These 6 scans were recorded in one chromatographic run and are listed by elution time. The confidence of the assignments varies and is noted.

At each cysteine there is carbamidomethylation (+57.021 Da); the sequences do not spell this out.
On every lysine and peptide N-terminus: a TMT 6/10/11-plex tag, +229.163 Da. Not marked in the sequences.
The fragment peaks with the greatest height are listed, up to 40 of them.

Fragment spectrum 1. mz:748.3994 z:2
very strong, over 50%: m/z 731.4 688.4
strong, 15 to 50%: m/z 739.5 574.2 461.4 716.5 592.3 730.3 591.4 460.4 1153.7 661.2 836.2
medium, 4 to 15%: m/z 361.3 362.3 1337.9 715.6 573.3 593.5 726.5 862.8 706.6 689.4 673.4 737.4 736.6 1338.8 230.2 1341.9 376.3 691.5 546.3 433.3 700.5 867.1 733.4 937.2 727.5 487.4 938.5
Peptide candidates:
1. LGSAASSATSSATR | fair
Identified fragments: 938.5 (y(10)) | 1153.7 (y(13)) | 487.4 (b(3)) | 716.5 (b(6)) | 688.4 (a(6)) | 739.5 (prec-H2O(2+))

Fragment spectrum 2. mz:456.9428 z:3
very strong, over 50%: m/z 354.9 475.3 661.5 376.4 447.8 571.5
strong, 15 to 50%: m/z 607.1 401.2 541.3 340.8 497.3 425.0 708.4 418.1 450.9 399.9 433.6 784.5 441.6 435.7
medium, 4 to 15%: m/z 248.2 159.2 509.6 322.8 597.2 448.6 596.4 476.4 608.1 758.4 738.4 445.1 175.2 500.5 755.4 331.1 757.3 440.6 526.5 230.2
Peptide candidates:
1. QAAAHWVK | fair
Identified fragments: 376.4 (y(1)) | 475.3 (y(2)) | 661.5 (y(3)) | 399.9 (y(4)(2+)) | 435.7 (y(5)(2+)) | 500.5 (b(3)) | 571.5 (b(4)) | 708.4 (b(5)) | 354.9 (b(5)(2+)) | 447.8 (b(6)(2+)) | 497.3 (b(7)(2+)) | 159.2 (imm(W)) | 476.4 (y(2) M+1)

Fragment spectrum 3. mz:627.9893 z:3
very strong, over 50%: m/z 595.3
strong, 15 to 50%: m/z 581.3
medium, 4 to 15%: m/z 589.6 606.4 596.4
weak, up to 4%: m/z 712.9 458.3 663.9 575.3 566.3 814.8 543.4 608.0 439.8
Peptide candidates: not identified

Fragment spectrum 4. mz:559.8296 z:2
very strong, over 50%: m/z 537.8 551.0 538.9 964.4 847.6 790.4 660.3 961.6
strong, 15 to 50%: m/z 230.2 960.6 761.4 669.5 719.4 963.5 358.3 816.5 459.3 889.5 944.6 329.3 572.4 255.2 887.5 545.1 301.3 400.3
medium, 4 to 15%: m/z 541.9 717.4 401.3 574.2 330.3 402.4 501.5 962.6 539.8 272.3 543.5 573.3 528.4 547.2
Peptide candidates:
1. VATAFQPR | good
From protein: Thioredoxin domain-containing protein (PAPYR_6745, A0ABQ8UJ37)
Residues the ladder does not order: F5-Q6
Identified fragments: 272.3 (y(2)) | 547.2 (y(4)) | 719.4 (y(6)) | 790.4 (y(7)) | 329.3 (b(1)) | 501.5 (b(3)) | 572.4 (b(4)) | 847.6 (b(6)) | 944.6 (b(7)) | 255.2 (y(2)-NH3) | 301.3 (a(1)) | 400.3 (y(3) or b(2)) | 551.0 (prec-H2O(2+)) | 573.3 (b(4) M+1)

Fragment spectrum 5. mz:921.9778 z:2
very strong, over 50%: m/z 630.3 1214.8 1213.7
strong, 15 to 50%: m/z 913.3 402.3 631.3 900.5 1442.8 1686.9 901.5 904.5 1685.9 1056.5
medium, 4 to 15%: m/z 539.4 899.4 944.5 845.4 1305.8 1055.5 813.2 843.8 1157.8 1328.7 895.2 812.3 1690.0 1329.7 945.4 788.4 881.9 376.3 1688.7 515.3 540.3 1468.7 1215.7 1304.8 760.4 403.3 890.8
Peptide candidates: none found

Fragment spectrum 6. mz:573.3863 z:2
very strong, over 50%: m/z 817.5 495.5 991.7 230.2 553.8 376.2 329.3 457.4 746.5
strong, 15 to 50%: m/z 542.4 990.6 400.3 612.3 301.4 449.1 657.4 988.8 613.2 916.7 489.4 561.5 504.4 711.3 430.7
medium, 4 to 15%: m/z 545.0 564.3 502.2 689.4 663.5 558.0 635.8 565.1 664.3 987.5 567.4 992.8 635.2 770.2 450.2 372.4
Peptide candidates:
1. VAGISLK | fair
Identified fragments: 376.2 (y(1)) | 489.4 (y(2)) | 689.4 (y(4)) | 746.5 (y(5)) | 817.5 (y(6)) | 329.3 (b(1)) | 400.3 (b(2)) | 457.4 (b(3)) | 657.4 (b(5)) | 301.4 (a(1)) | 372.4 (a(2)) | 564.3 (prec-H2O(2+))

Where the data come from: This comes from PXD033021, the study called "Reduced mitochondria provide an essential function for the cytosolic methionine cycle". The sample material stems from Paratrimastix pyriformis. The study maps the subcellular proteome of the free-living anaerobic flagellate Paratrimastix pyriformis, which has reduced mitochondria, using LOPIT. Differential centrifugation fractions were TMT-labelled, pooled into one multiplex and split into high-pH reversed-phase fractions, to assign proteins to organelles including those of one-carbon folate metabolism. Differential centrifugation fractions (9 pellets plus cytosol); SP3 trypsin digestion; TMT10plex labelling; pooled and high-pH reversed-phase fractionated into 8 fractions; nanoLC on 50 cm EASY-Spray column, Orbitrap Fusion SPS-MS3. Recorded for this sample: material: cells; tmt channels: differential centrifugation subcellular fractions (LOPIT). The protease here was trypsin. How were the spectra acquired? On Orbitrap Fusion, using CID. MS2 resolution: low (0.5 m/z tolerance).